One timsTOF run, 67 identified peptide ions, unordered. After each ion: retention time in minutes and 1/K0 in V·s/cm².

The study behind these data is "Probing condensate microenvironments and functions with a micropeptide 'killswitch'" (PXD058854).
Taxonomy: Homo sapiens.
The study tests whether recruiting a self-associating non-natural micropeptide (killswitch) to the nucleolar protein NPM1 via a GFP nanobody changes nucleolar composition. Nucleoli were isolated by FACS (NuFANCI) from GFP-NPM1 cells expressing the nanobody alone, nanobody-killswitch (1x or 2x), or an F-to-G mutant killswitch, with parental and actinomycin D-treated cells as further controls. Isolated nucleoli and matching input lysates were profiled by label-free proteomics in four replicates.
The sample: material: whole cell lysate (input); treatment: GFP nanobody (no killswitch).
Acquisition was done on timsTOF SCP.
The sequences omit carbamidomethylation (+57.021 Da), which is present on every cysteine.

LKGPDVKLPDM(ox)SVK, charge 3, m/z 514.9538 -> 1/K0 0.843, RT 33.2 min
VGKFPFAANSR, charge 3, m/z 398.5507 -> 1/K0 0.748, RT 25.9 min
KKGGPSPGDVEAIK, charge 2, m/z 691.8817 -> 1/K0 0.972, RT 15.6 min
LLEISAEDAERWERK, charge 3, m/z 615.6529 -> 1/K0 0.883, RT 34.0 min
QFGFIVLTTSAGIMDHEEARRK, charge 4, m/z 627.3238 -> 1/K0 0.895, RT 45.0 min
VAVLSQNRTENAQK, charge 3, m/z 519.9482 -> 1/K0 0.789, RT 14.1 min
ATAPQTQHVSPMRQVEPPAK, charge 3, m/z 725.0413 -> 1/K0 0.964, RT 19.1 min
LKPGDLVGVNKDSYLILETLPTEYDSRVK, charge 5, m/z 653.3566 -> 1/K0 0.931, RT 50.4 min
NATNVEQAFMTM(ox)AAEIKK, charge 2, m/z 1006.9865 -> 1/K0 1.236, RT 46.7 min
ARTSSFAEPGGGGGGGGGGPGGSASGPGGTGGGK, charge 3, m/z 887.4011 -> 1/K0 0.975, RT 16.3 min
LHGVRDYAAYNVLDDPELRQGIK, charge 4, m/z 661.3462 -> 1/K0 0.931, RT 37.7 min
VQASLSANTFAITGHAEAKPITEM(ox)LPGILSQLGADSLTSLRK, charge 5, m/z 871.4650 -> 1/K0 1.134, RT 58.3 min
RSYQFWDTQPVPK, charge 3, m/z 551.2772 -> 1/K0 0.830, RT 33.0 min
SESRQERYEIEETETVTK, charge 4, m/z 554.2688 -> 1/K0 0.838, RT 19.4 min
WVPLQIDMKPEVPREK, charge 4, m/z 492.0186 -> 1/K0 0.782, RT 40.1 min
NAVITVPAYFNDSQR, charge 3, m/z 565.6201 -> 1/K0 0.865, RT 40.8 min
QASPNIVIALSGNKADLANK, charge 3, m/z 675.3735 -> 1/K0 0.984, RT 38.3 min
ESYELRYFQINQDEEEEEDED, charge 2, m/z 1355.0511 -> 1/K0 1.310, RT 40.3 min
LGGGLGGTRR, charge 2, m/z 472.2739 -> 1/K0 0.838, RT 12.4 min
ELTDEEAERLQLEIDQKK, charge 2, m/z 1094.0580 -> 1/K0 1.251, RT 32.9 min
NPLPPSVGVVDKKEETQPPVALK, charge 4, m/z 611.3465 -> 1/K0 0.951, RT 32.7 min
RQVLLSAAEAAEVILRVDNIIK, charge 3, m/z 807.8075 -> 1/K0 1.099, RT 61.4 min
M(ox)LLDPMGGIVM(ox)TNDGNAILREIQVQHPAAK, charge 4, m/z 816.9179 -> 1/K0 1.025, RT 50.1 min
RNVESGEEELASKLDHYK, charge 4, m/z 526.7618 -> 1/K0 0.789, RT 27.9 min
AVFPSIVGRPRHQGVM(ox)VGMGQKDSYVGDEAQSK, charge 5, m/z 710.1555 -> 1/K0 1.002, RT 30.4 min
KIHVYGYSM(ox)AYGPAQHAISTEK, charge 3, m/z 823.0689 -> 1/K0 1.010, RT 25.3 min
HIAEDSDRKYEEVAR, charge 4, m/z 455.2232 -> 1/K0 0.804, RT 13.4 min
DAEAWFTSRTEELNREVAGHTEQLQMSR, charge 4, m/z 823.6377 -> 1/K0 0.984, RT 44.2 min
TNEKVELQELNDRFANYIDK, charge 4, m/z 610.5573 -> 1/K0 0.899, RT 40.7 min
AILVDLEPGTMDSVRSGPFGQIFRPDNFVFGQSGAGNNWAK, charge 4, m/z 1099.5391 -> 1/K0 0.990, RT 60.7 min
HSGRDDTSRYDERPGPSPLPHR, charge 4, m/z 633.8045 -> 1/K0 0.911, RT 14.7 min
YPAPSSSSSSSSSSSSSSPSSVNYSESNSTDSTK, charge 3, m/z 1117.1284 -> 1/K0 1.127, RT 18.6 min
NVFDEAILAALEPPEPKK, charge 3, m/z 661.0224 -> 1/K0 0.945, RT 55.9 min
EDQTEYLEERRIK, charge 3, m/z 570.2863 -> 1/K0 0.816, RT 19.4 min
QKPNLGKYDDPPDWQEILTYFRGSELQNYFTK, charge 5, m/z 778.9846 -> 1/K0 1.014, RT 59.3 min
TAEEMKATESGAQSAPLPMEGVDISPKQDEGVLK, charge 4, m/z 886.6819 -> 1/K0 1.150, RT 39.1 min
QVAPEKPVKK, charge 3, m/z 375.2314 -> 1/K0 0.746, RT 10.8 min
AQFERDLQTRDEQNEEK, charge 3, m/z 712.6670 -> 1/K0 0.932, RT 15.8 min
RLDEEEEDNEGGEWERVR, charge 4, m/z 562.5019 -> 1/K0 0.870, RT 22.4 min
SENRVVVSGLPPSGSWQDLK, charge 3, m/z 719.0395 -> 1/K0 0.872, RT 38.5 min
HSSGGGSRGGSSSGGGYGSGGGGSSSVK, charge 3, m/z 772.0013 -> 1/K0 1.064, RT 10.7 min
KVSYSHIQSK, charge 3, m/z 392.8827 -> 1/K0 0.749, RT 11.1 min
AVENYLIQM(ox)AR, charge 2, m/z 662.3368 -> 1/K0 0.960, RT 40.5 min
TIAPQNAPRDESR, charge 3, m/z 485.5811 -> 1/K0 0.823, RT 12.6 min
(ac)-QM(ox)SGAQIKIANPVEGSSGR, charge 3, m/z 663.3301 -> 1/K0 0.944, RT 19.2 min
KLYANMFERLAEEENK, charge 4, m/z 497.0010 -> 1/K0 0.756, RT 37.2 min
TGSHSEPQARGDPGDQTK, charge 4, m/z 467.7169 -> 1/K0 0.807, RT 10.7 min
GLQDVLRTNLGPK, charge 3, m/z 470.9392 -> 1/K0 0.775, RT 37.2 min
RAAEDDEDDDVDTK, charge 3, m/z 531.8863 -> 1/K0 0.784, RT 11.2 min
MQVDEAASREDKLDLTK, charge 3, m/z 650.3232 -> 1/K0 0.914, RT 24.6 min
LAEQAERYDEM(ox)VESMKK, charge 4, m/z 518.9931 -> 1/K0 0.777, RT 30.0 min
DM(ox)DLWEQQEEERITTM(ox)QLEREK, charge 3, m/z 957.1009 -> 1/K0 1.091, RT 34.6 min
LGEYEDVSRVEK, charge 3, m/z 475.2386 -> 1/K0 0.783, RT 20.3 min
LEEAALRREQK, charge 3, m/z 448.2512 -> 1/K0 0.724, RT 12.6 min
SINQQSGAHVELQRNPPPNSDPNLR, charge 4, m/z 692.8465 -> 1/K0 0.917, RT 21.7 min
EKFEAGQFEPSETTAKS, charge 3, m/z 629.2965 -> 1/K0 0.824, RT 24.2 min
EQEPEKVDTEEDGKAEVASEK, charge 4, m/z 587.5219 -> 1/K0 0.915, RT 14.6 min
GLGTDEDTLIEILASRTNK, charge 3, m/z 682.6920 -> 1/K0 0.928, RT 50.7 min
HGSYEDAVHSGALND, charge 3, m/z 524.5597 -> 1/K0 0.831, RT 19.3 min
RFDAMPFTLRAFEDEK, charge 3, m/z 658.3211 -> 1/K0 0.966, RT 44.6 min
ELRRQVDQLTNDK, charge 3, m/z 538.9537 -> 1/K0 0.797, RT 17.0 min
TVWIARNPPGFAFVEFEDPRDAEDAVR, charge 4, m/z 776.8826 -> 1/K0 1.007, RT 50.9 min
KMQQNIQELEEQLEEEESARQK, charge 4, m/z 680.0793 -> 1/K0 0.886, RT 38.8 min
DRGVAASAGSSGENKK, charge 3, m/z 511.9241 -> 1/K0 0.849, RT 10.6 min
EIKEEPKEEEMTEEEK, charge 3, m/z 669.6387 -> 1/K0 0.940, RT 14.5 min
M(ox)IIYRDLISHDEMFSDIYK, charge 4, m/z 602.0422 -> 1/K0 0.829, RT 44.5 min
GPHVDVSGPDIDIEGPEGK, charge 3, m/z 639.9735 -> 1/K0 0.831, RT 33.4 min